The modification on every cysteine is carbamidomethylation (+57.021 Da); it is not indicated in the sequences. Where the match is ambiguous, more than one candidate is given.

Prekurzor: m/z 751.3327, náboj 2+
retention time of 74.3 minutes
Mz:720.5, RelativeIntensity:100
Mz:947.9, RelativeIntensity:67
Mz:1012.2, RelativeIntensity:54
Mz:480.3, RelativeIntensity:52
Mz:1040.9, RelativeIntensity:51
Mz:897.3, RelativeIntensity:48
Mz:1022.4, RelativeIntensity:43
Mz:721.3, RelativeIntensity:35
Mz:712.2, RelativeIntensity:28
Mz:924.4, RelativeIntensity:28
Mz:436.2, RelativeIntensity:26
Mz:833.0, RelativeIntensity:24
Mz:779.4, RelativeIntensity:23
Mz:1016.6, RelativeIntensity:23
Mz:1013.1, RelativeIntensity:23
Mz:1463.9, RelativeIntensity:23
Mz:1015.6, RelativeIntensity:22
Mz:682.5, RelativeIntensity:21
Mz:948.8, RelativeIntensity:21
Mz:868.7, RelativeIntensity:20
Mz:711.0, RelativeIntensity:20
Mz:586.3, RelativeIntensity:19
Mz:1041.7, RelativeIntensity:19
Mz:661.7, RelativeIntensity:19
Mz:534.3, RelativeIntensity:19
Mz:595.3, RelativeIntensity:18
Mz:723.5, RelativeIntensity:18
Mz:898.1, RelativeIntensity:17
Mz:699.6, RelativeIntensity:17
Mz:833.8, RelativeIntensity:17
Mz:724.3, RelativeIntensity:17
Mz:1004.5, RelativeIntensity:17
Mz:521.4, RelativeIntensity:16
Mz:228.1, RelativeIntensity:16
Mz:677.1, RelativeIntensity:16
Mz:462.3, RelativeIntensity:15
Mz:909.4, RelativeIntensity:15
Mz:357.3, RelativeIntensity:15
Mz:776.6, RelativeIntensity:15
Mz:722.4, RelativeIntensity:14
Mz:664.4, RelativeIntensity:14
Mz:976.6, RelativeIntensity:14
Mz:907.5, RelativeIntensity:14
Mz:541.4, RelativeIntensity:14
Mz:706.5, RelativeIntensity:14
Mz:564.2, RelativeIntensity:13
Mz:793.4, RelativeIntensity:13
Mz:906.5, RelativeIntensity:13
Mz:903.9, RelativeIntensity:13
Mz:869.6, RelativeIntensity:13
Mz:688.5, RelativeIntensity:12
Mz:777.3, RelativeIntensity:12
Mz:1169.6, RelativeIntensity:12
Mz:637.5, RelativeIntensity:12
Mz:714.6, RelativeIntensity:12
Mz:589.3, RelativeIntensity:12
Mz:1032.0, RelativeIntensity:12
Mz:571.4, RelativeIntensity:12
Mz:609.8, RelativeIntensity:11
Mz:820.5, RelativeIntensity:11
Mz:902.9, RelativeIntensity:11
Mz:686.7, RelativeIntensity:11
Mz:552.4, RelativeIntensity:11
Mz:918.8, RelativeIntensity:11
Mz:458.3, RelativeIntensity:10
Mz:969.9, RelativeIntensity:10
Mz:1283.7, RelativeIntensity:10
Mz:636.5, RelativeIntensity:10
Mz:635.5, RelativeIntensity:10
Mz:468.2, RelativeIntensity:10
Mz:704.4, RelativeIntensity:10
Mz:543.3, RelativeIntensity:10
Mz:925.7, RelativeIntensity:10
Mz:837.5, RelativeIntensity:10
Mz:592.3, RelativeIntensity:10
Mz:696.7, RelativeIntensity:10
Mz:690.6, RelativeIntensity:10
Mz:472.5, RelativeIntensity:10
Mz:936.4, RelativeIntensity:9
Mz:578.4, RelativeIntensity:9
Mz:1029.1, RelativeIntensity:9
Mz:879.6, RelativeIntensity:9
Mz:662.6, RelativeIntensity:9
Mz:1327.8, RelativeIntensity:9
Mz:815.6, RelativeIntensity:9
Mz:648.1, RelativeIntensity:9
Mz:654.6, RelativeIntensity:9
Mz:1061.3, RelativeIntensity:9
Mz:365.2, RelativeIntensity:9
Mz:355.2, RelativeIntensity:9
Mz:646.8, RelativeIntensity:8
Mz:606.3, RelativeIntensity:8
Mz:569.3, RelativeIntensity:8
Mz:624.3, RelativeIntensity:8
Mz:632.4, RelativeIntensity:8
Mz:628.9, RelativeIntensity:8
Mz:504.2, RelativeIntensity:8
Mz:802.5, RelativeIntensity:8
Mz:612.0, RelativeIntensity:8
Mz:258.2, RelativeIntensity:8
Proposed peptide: GLIDEVNQDFTGR, carrying a calcium ion in place of two protons (+37.947 Da) at an undetermined site - 0.90
Precursor neutral mass: 1500.651 Da
Ions assigned:
y4	480.3
y5	595.3
y6	723.5
y7	837.5
y8	936.4
y9^2+	552.4
y10^2+	609.8
b7	779.4
b8	907.5
b9	1022.4
b10	1169.6
y4-18	462.3

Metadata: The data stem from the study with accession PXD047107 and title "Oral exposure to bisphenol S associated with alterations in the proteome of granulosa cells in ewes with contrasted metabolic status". The sample was sourced from Ovis aries. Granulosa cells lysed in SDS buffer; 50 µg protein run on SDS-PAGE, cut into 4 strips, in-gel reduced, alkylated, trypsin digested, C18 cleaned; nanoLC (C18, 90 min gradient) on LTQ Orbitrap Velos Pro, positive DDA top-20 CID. Conditions of this sample: strain: Ile-de-France; material: granulosa cells from preovulatory follicles; fraction: gel band 3. For digestion, trypsin was used. Note that the instrument was LTQ Orbitrap Velos. Fragment masses are of low resolution, good to about 0.5 m/z.